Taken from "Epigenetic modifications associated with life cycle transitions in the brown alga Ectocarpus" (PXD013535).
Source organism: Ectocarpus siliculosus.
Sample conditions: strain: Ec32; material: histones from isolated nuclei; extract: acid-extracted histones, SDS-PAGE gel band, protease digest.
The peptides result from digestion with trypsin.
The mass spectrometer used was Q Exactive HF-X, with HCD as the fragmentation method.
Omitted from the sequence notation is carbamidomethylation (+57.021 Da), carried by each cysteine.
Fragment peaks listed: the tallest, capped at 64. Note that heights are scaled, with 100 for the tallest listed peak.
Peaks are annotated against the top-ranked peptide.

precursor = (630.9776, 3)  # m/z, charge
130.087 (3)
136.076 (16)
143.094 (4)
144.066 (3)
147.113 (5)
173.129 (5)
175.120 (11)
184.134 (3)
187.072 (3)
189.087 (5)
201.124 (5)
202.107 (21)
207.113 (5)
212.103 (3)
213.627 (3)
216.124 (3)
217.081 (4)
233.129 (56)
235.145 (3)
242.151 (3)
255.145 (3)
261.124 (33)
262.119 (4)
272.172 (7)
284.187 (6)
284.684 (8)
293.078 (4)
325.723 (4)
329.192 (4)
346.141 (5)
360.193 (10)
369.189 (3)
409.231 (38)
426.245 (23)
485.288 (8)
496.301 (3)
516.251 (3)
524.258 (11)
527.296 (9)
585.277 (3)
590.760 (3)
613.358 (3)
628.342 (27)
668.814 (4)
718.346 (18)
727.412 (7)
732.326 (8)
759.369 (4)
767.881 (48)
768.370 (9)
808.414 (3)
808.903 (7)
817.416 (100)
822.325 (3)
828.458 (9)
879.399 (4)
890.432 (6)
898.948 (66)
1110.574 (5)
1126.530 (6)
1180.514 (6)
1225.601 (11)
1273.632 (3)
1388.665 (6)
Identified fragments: 175.120 (y1); 189.087 (a2); 213.627 (y4²⁺); 217.081 (b2); 255.145 (y5-H2O²⁺); 329.192 (y3); 346.141 (b3-H2O); 426.245 (y4); 527.296 (y5); 628.342 (y6); 727.412 (y7); 822.325 (b8); 828.458 (y8)
Possible sequences:
* DTFNSAGEIQTVTTPPGR	98%
Elemental formula: C80H127N23O30
Calculated monoisotopic mass: 1889.9119 Da
Share of listed intensity explained: 16%
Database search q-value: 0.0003
Organism: Ectocarpus siliculosus
Precursor neutral mass: 1889.911 Da
Order not fixed by the main ion series: D1-T2, F3-E8, I9-Q10, P16-G17